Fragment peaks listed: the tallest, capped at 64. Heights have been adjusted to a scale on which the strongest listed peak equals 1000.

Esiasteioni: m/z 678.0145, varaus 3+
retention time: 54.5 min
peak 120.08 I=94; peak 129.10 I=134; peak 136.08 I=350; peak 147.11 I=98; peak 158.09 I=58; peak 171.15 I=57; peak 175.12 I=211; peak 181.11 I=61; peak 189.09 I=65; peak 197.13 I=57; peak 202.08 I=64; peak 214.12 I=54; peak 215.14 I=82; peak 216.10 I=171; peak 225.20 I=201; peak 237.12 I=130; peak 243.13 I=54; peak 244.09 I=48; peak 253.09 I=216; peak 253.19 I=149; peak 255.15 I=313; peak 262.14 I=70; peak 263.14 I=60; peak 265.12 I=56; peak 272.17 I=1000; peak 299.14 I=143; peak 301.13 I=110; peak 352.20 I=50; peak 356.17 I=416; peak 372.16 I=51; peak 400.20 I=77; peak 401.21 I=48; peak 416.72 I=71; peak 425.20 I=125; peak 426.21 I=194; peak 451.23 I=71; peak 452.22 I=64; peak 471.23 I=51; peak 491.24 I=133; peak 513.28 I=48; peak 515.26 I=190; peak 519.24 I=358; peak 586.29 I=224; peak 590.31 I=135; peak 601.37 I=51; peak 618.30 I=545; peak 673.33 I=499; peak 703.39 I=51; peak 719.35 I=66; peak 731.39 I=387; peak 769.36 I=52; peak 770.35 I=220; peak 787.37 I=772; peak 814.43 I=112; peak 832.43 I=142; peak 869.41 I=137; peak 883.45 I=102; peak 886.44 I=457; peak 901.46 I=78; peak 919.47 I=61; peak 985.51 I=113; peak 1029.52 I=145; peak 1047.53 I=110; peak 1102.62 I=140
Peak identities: 175.12: y1 +R; 272.17: y2 +P; 401.21: y3 +E; 515.26: y4 +N; 586.29: y5 +A; 673.33: y6 +S; 787.37: y7 +N; 886.44: y8 +V; 985.51: y9 +V; 356.17: b3 +FAH; 519.24: b4 +Y; 618.30: b5 +V; 731.39: b6 +I; 832.43: b7 +T; 416.72: b7^2+; 919.47: b8 +S; 1047.53: b9 +Q; 158.09: y1-NH3; 255.15: y2-NH3; 769.36: y7-H2O; 770.35: y7-NH3; 869.41: y8-NH3; 814.43: b7-H2O; 901.46: b8-H2O; 451.23: b8-H2O^2+; 1029.52: b9-H2O; 491.24: a4; 590.31: a5; 703.39: a6; 189.09: internal TS; 197.13: internal IT-H2O; 202.08: internal NS; 214.12: internal VN; 215.14: internal IT; 216.10: internal SQ; 244.09: internal NE; 263.14: internal YV; 301.13: internal HY; 372.16: internal AHY; 471.23: internal AHYV; 513.28: internal HYVI; 120.08: immonium F; 136.08: immonium Y
Possible peptides:
* FAHYVITSQVVNSANEPR (secure)
Elemental formula: C90H138N26O28; Theoretical neutral mass: 2031.0174 Da; Intensity explained: 79%; Bond coverage: 15 of 17; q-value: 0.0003; Measured neutral mass: 2031.022 Da; Stretches of unproven order: F1-H3

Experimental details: For digestion, trypsin was used. Instrument: Q Exactive (fragmentation by HCD).